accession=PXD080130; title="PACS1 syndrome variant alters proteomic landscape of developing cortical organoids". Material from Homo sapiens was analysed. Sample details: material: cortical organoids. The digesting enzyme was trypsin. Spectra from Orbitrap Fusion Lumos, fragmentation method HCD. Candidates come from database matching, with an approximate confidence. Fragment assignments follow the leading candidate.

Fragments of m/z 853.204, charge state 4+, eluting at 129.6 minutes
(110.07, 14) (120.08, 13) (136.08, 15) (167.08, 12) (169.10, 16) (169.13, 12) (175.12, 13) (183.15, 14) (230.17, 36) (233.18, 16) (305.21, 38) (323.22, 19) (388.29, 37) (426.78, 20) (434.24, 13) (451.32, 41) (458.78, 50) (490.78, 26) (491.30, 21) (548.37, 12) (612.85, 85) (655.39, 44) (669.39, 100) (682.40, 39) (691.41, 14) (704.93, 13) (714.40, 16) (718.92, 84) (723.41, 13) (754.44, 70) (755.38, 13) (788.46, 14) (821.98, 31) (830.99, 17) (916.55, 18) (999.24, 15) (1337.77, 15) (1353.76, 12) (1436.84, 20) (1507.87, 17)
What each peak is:
AP internal 169.10
whole tag 305.21
b2^2 426.78
y1 451.32
y5-CH4SO^2 458.78
y5^2 490.78
b3^2 491.30
b5^2 612.85
b6^2 669.39
y10-H3PO4^2 714.40
b7^2 718.92
b8^2 754.44
y5-CH4SO 916.55
b6 1337.77
b7 1436.84
b8 1507.87
Likeliest peptide: (+304.21)-K(+304.21)DEWGLVAPIS(+79.97)PGPLT(+79.97)PM(+15.99)REK(+304.21), probability 90%
Mods: a TMTpro tag on the N-terminus, a TMTpro tag on K1, phosphorylation on S11, phosphorylation on T16, oxidation on M18 and a TMTpro tag on K21; Molecular formula: C129[13C]21H246N30[15N]6O46P2S; Cleavages seen: 8 of 20; Protein match: Microtubule-associated protein 2 (MAP2, P11137); Position in protein: 275-295; Observed mass: 3408.787 Da; Residues whose order the peaks leave open: K1-D2, W4-G5, P9-T16, P17-E20